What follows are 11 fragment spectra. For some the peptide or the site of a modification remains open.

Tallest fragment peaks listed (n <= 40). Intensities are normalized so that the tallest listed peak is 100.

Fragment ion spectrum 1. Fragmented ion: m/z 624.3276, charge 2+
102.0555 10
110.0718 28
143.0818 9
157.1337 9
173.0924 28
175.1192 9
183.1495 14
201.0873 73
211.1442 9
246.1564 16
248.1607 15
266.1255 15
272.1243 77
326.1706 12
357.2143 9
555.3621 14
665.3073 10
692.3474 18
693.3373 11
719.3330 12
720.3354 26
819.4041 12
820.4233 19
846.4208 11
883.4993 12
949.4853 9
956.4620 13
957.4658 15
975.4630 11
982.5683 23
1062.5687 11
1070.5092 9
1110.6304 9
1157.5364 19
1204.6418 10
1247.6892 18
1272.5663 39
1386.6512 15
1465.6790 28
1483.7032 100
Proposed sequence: AALEK(carb)SLEDTK (very weak, 35%)
Observed mass: 1246.641 Da
Peak identities: 248.1607 y2, 692.3474 y6, 143.0818 b2, 846.4208 y7-NH3, 975.4630 y8-NH3, 102.0555 Imm-E

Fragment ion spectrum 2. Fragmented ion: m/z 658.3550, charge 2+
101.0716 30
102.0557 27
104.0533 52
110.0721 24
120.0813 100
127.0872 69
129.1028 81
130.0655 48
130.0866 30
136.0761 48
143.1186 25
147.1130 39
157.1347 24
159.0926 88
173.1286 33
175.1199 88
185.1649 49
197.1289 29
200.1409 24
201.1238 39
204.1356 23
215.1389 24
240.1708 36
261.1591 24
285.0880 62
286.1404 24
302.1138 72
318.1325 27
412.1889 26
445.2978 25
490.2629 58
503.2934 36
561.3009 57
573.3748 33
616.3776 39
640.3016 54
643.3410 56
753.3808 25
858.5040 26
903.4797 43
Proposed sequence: WDLGDILGAK(carb)GK (weak, 40%)
Observed mass: 1314.695 Da
Peak identities: 147.1130 y1, 204.1356 y2, 503.2934 y5, 616.3776 y6, 302.1138 b2, 129.1028 y1-H2O, 130.0866 y1-NH3, 159.0926 Imm-W

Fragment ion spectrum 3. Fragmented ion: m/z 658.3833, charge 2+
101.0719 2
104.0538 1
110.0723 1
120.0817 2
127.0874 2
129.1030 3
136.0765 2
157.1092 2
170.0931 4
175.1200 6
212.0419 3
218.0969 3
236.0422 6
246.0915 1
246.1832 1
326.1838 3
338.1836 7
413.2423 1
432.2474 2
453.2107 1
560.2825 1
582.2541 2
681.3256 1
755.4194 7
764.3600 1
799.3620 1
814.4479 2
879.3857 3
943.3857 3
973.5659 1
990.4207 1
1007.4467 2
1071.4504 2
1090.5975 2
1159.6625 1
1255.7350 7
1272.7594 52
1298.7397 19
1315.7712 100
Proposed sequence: RQALK(carb)GYLPAR (very weak, 35%)
Observed mass: 1314.752 Da
Peak identities: 175.1200 y1, 1159.6625 y10, 973.5659 b8, 157.1092 y1-H2O, 326.1838 y3-NH3, 101.0719 Imm-Q, 136.0765 Imm-Y

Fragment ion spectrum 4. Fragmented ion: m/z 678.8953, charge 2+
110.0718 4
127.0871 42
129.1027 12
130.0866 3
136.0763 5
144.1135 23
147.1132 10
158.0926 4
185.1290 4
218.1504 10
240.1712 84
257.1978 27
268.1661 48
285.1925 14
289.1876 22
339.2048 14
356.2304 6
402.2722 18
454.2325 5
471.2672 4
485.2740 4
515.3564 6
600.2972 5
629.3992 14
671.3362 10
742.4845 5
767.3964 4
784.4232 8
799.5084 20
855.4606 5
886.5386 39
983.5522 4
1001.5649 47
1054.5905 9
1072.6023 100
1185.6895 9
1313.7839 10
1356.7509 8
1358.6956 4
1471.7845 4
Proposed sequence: K(carb)LADSGLNIIAAK (strong, 90%)
Modifications: carbamylation on K1; Theoretical neutral mass: 1355.7773 Da; Intensity explained: 70%; Observed mass: 1355.776 Da
Peak identities: 147.1132 y1, 218.1504 y2, 289.1876 y3, 402.2722 y4, 515.3564 y5, 629.3992 y6, 742.4845 y7, 799.5084 y8, 886.5386 y9, 1001.5649 y10, 1072.6023 y11, 1185.6895 y12, 285.1925 b2, 356.2304 b3, 129.1027 y1-H2O, 130.0866 y1-NH3, 983.5522 y10-H2O, 1054.5905 y11-H2O, 268.1661 b2-NH3, 339.2048 b3-NH3, 454.2325 b4-NH3, 144.1135 a1, 257.1978 a2, 185.1290 internal LA

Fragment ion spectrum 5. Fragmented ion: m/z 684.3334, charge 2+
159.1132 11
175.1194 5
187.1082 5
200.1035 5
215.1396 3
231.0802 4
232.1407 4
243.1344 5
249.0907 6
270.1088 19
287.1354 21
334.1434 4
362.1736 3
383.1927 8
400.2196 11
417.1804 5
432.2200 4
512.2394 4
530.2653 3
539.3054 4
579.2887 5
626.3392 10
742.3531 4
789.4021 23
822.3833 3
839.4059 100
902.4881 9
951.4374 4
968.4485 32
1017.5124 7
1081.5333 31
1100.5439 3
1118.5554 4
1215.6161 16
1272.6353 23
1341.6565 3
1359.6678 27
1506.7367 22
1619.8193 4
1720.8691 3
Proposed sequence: DK(carb)LEPYFAEGR (moderate, 75%); or (carb)-DKLEPYFAEGR (very weak, 15%)
Too few site-determining ions to place the modification firmly.
Observed mass: 1366.652 Da
Peak identities for the first candidate: 175.1194 y1, 232.1407 y2, 432.2200 y4, 579.2887 y5, 742.3531 y6, 839.4059 y7, 968.4485 y8, 1081.5333 y9, 287.1354 b2, 400.2196 b3, 822.3833 y7-NH3, 270.1088 b2-NH3, 383.1927 b3-NH3, 512.2394 b4-NH3, 215.1396 internal LE-CO, 243.1344 internal LE

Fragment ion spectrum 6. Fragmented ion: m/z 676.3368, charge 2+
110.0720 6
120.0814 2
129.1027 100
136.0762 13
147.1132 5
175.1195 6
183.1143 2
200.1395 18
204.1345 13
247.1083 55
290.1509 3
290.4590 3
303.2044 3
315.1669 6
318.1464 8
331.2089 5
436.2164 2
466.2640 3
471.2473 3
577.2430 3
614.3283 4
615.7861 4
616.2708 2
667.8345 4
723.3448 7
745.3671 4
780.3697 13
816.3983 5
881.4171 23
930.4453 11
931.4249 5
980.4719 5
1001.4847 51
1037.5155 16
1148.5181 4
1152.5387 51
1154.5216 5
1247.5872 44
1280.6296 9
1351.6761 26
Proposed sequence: AKN(deam)GVTGPC(cam)YVGK (very strong, 99%)
Modifications: deamidation on N3 and carbamidomethylation on C9; Theoretical neutral mass: 1350.6602 Da; Intensity explained: 54%; Observed mass: 1350.659 Da
Peak identities: 147.1132 y1, 204.1345 y2, 303.2044 y3, 466.2640 y4, 723.3448 y6, 780.3697 y7, 881.4171 y8, 980.4719 y9, 1037.5155 y10, 1152.5387 y11, 1280.6296 y12, 200.1395 b2, 315.1669 b3, 471.2473 b5, 1148.5181 b11, 129.1027 y1-H2O, 183.1143 b2-NH3, 667.8345 p-NH3²⁺, 577.2430 internal PC(cam)YVG, 136.0762 Imm-Y

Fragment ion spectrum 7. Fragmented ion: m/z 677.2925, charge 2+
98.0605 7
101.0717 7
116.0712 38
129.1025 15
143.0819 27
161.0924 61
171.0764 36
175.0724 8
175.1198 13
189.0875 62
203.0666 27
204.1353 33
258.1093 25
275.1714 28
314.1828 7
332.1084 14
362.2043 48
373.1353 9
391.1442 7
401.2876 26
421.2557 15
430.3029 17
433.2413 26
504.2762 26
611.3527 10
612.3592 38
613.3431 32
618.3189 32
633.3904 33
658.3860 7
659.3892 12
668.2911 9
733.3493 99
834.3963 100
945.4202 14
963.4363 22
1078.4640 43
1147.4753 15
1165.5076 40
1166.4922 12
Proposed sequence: STSDETN(deam)NAASAGK (strong, 95%)
Modifications: deamidation on N7; Theoretical neutral mass: 1352.5692 Da; Intensity explained: 75%; Observed mass: 1352.570 Da
Peak identities: 204.1353 y2, 275.1714 y3, 362.2043 y4, 433.2413 y5, 504.2762 y6, 618.3189 y7, 733.3493 y8, 834.3963 y9, 963.4363 y10, 1078.4640 y11, 1165.5076 y12, 189.0875 b2, 391.1442 b4, 129.1025 y1-H2O, 945.4202 y10-H2O, 1147.4753 y12-H2O, 171.0764 b2-H2O, 258.1093 b3-H2O, 373.1353 b4-H2O, 161.0924 a2, 668.2911 p-H2O²⁺, 143.0819 internal AA, 175.0724 internal SD-CO, 203.0666 internal SD, 332.1084 internal SDE

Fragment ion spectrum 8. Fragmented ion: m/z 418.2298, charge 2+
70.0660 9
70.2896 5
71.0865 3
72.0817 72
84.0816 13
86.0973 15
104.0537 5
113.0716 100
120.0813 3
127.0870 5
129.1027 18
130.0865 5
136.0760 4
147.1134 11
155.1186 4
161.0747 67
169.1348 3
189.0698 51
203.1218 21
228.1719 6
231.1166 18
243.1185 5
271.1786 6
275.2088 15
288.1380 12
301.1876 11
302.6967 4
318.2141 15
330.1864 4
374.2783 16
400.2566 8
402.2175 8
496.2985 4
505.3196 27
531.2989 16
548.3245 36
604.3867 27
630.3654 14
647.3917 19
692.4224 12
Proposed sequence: GMVMVK(carb)K (strong, 90%)
Modifications: carbamylation on K6; Theoretical neutral mass: 834.4456 Da; Intensity explained: 62%; Observed mass: 834.445 Da
Peak identities: 147.1134 y1, 318.2141 y2, 548.3245 y4, 647.3917 y5, 189.0698 b2, 288.1380 b3, 129.1027 y1-H2O, 130.0865 y1-NH3, 301.1876 y2-NH3, 400.2566 y3-NH3, 531.2989 y4-NH3, 630.3654 y5-NH3, 161.0747 a2, 203.1218 internal MV-CO, 231.1166 internal MV, 271.1786 internal VK(carb), 330.1864 internal VMV, 402.2175 internal MVK(carb), 72.0817 Imm-V, 84.0816 Imm-K-NH3, 104.0537 Imm-M

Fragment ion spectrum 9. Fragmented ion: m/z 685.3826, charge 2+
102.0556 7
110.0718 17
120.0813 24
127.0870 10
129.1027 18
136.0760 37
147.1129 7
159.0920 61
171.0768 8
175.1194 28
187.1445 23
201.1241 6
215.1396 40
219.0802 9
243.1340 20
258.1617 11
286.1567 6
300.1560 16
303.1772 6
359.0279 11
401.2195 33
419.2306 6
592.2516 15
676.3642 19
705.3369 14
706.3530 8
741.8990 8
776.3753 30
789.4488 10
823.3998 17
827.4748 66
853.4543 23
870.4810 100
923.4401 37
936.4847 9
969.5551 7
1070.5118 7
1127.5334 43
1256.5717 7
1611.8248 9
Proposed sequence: TLWVPALK(carb)QDR (weak, 40%)
Observed mass: 1368.751 Da
Peak identities: 175.1194 y1, 870.4810 y7, 969.5551 y8, 215.1396 b2, 401.2195 b3, 853.4543 y7-NH3, 187.1445 a2, 258.1617 internal WV-CO, 286.1567 internal WV, 159.0920 Imm-W

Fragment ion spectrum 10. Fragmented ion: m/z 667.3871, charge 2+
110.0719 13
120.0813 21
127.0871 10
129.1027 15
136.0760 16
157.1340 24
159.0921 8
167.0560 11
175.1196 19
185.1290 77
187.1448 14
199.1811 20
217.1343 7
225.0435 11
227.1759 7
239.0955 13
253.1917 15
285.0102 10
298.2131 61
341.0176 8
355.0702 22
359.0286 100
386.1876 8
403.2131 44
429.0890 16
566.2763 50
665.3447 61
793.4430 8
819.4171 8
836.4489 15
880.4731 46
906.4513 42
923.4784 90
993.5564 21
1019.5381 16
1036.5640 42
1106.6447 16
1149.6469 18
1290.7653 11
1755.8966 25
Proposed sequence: IALISK(carb)VYPMR (strong, 90%)
Modifications: carbamylation on K6; Theoretical neutral mass: 1332.7588 Da; Intensity explained: 60%; Observed mass: 1332.760 Da
Peak identities: 175.1196 y1, 403.2131 y3, 566.2763 y4, 665.3447 y5, 836.4489 y6, 923.4784 y7, 1036.5640 y8, 1149.6469 y9, 185.1290 b2, 298.2131 b3, 386.1876 y3-NH3, 819.4171 y6-NH3, 906.4513 y7-NH3, 1019.5381 y8-NH3, 157.1340 a2, 199.1811 internal LI-CO, 227.1759 internal LI, 136.0760 Imm-Y

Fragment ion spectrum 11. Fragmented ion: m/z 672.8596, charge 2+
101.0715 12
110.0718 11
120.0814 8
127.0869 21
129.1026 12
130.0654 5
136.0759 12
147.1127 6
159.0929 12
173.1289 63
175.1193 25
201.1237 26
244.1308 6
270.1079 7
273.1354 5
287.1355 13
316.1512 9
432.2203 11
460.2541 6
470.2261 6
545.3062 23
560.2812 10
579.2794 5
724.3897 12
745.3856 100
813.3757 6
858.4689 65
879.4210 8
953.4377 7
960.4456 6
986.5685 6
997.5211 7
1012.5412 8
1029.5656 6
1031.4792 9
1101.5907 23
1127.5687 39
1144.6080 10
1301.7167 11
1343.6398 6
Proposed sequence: TVDK(carb)LAELQER (strong, 90%)
Modifications: carbamylation on K4; Theoretical neutral mass: 1343.7045 Da; Intensity explained: 65%; Observed mass: 1343.705 Da
Peak identities: 175.1193 y1, 432.2203 y3, 545.3062 y4, 745.3856 y6, 858.4689 y7, 1029.5656 y8, 1144.6080 y9, 201.1237 b2, 316.1512 b3, 287.1355 y2-NH3, 1012.5412 y8-NH3, 1127.5687 y9-NH3, 470.2261 b4-NH3, 173.1289 a2, 101.0715 Imm-Q

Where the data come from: Species sampled: Enterobacter cloacae. Proteolytic enzyme: trypsin. Spectra were acquired on Q Exactive Plus. Charge deconvolution was applied to those fragments whose charge was readable.